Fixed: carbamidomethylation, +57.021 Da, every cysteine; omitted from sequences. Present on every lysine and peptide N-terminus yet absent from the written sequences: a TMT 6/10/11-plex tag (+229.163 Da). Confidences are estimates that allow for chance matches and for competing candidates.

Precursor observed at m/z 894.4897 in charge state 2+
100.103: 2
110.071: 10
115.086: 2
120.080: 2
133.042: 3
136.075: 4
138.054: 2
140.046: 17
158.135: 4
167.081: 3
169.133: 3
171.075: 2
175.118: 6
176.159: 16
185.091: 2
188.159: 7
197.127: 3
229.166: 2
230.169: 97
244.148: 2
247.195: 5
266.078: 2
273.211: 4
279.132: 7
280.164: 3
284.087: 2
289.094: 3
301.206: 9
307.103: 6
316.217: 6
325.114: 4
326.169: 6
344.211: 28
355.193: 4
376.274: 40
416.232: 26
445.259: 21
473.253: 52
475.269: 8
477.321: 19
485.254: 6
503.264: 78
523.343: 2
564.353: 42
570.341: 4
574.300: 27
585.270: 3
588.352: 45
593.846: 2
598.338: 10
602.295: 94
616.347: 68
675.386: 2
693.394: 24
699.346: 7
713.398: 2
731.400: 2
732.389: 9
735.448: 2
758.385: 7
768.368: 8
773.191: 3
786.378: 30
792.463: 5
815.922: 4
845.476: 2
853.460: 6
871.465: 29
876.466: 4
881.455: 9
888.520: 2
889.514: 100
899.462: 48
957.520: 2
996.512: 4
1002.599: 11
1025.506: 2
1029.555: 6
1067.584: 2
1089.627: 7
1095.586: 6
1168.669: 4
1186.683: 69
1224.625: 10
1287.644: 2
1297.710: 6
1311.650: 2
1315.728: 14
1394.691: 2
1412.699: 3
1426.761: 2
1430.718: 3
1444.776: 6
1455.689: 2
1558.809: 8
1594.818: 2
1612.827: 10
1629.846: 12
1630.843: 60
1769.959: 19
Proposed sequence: NEEPSLPVESTK
Probability: 99%
Alternatives: none found
Modified residues: only the fixed ones
Molecular formula: C72[13C]8H132N16[15N]2O27
Calculated mass: 1786.9718 Da
Error: -3.9 ppm
Explained intensity: 62%
Backbone bonds with an ion: 11 of 11
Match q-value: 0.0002
From protein: RWD domain-containing protein (NEMVEDRAFT_v1g160402, A7RM61)
Species: Nematostella vectensis
Observed mass: 1786.965 Da
Residues the ladder does not order: none
Assigned peaks: 376.274 [y1]; 477.321 [y2]; 564.353 [y3]; 693.394 [y4]; 792.463 [y5]; 889.514 [y6]; 445.259 [y6(2+)]; 1002.599 [y7]; 1089.627 [y8]; 1186.683 [y9]; 593.846 [y9(2+)]; 1315.728 [y10]; 1444.776 [y11]; 344.211 [b1]; 473.253 [b2]; 602.295 [b3]; 699.346 [b4]; 786.378 [b5]; 899.462 [b6]; 996.512 [b7]; 1095.586 [b8]; 1224.625 [b9]; 1311.650 [b10]; 1412.699 [b11]; 675.386 [y4-H2O]; 1168.669 [y9-H2O]; 1297.710 [y10-H2O]; 1426.761 [y11-H2O]; 585.270 [b3-NH3]; 768.368 [b5-H2O]; 881.455 [b6-H2O]; 1394.691 [b11-H2O]; 316.217 [a1]; 574.300 [a3]; 758.385 [a5]; 871.465 [a6]; 1067.584 [a8]; 167.081 [int PS-H2O]; 169.133 [int PV-CO]; 185.091 [int PS]; 197.127 [int PV]; 326.169 [int PVE]; 230.169 [tag ion]

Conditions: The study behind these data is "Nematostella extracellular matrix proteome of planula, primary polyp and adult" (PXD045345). The sample was prepared from Nematostella vectensis. Recorded for this sample: material: decellularized mesoglea (extracellular matrix). Digestion enzyme: trypsin. For these measurements the instrument was Q Exactive.